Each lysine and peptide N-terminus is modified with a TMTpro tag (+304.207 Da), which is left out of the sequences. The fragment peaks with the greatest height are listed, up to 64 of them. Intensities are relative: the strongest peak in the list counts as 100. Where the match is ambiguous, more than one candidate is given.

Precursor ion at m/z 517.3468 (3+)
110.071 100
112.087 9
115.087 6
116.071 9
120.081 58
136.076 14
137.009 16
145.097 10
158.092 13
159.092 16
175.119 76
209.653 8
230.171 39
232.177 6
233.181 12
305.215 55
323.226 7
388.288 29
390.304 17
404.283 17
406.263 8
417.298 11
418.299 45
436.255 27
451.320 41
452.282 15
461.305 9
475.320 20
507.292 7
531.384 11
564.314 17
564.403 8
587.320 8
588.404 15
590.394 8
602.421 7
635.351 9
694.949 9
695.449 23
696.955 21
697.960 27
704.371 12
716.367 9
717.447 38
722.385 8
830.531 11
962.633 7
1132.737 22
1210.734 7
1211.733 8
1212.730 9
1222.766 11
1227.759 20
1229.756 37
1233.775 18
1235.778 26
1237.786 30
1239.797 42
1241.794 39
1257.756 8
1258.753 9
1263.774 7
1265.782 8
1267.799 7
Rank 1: IGIEIIKR
Probability: 99%
Modified residues: only the fixed ones; Molecular formula: C59[13C]14H130N14[15N]4O17; Calculated mass: 1549.0212 Da; Mass error: -1.7 ppm; Share of listed intensity explained: 28%
Ion assignments:
175.119	y1
417.298	y4++
962.633	y5
1132.737	y7
418.299	b1
475.320	b2
588.404	b3
717.447	b4
830.531	b5
158.092	y1-NH3
590.394	y2-NH3
390.304	a1
112.087	imm R-NH3
305.215	cleaved tag

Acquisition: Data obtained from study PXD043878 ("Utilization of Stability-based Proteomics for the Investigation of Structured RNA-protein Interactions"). The sample under study is from Homo sapiens. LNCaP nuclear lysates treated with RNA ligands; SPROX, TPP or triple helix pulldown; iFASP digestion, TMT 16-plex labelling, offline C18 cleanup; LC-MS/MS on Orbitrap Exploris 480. Recorded for this sample: strain: LNCaP; material: nuclear lysate. Protease: trypsin. Instrument used: Orbitrap Exploris 480. Fragmentation used: HCD.